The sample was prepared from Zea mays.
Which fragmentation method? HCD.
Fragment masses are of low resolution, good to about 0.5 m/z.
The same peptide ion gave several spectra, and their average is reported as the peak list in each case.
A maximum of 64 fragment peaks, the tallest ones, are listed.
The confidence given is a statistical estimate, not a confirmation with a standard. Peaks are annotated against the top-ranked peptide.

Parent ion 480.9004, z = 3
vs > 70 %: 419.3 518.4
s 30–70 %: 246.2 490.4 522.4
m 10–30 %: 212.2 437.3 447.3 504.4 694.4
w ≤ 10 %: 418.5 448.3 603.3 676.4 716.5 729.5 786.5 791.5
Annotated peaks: 246.2 y2+ +AR, 522.4 y4+ +EF, 694.4 y6+ +GD, 437.3 b4+, 504.4 y4-H2O+, 676.4 y6-H2O+, 791.5 y7-NH3+, 419.3 b4-H2O+, 518.4 b5-H2O+, 729.5 b7-H2O+, 786.5 b8-H2O+
Assignment: EAVHVPNGDEFAR [0.90]
PTMs: none
Formula: C62H93N19O21
Bonds covered: 4 of 12
Residues whose order the peaks leave open: E1-H4, V5-N7, G8-D9, E10-F11, A12-R13